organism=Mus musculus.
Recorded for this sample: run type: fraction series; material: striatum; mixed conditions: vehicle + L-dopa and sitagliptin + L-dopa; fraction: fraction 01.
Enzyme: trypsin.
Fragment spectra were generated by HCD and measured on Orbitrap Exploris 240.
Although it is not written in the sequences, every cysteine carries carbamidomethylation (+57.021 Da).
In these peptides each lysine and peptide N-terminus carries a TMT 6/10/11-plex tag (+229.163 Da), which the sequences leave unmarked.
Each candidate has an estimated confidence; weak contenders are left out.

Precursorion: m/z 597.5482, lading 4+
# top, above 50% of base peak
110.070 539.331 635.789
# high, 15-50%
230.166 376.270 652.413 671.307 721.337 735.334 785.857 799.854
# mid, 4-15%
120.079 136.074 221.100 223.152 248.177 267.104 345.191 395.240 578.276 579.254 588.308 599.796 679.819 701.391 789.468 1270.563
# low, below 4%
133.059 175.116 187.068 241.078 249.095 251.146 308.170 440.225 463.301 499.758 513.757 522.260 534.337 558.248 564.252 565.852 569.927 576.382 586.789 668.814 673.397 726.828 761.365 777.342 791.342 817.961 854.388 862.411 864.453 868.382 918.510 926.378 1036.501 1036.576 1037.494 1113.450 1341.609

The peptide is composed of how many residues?
The peptide has 16 residues.

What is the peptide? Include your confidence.
DGGRYTFEDAQEHIYK
Conf.: near certain, 99%
Other possibilities: none

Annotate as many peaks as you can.
imm H (110.070), imm F (120.079), imm Y (136.074), int DA (187.068), int HI-28 (223.152), cleaved tag (230.166), int EH-18 (249.095), int HI (251.146), int EH (267.104), b4^2 (308.170), b1 (345.191), y1 (376.270), y4^2 (395.240), b6^2 (440.225), b7^2 (513.757), y2 (539.331), b8^2 (578.276), b13^3 (579.254), b9^2 (635.789), y3 (652.413), b10^2 (671.307), b11-17^2 (726.828), b11^2 (735.334), b5-17 (761.365), y4 (789.468), b12-17^2 (791.342), b12^2 (799.854), b6-17 (862.411), b13^2 (868.382), y5 (918.510), b9 (1270.563), b10 (1341.609)

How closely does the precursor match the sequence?
The calculated m/z is 597.5563, so the error is -13.5 ppm.

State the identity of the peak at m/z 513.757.
The peak at m/z 513.757 is assigned to b7^2, which represents the first 7 residues (DGGRYTF), charge 2+.

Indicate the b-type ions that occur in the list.
b1, b4, b6, b7, b8, b9, b10, b11, b12 and b13.